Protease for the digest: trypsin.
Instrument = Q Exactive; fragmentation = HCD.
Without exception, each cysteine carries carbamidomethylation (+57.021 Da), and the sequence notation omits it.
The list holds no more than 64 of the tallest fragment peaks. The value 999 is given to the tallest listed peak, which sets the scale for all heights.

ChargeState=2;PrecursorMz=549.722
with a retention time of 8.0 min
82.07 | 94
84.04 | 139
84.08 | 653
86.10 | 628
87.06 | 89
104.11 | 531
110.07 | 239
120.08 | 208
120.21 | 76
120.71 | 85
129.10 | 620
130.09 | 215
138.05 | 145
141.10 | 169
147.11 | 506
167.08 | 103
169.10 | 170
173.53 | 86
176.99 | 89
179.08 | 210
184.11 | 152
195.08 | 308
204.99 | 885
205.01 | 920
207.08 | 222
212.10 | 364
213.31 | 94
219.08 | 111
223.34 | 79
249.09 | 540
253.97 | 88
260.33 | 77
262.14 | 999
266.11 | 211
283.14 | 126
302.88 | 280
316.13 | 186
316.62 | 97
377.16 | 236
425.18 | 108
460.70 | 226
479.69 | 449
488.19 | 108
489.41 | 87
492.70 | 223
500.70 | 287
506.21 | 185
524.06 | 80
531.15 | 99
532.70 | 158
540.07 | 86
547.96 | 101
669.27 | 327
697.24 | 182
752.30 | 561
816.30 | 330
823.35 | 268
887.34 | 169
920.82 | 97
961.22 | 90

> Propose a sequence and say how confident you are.
- NPAM[Oxidation]YEN[Deamidated]DK 99%

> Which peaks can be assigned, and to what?
y2 = 262.14 | imm(K-NH3) = 84.08 | y1-H2O = 129.10 | y6-CH4SO = 752.30 | y1 = 147.11 | b2 = 212.10 | y6 = 816.30 | y5 = 669.27 | b2-NH3 = 195.08 | y7-CH4SO = 823.35 | y3 = 377.16 | y8-CH4SO++ = 460.70 | y8++ = 492.70 | y1-NH3 = 130.09 | b3-NH3 = 266.11 | internal PAM[Oxidation] = 316.13 | y4 = 506.21 | y7 = 887.34 | a2 = 184.11 | imm(E-H2O) = 84.04 | b3 = 283.14 | y4-H2O = 488.19 | a1 = 87.06

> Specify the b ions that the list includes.
b2 and b3.

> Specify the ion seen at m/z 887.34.
mz=887.34; ion=y7; description=the last 7 residues (AMYENDK), charge 1+

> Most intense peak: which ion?
The identity of the m/z 262.14 peak is y2: the last 2 residues (DK), charge 1+.

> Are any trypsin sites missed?
Count: 0.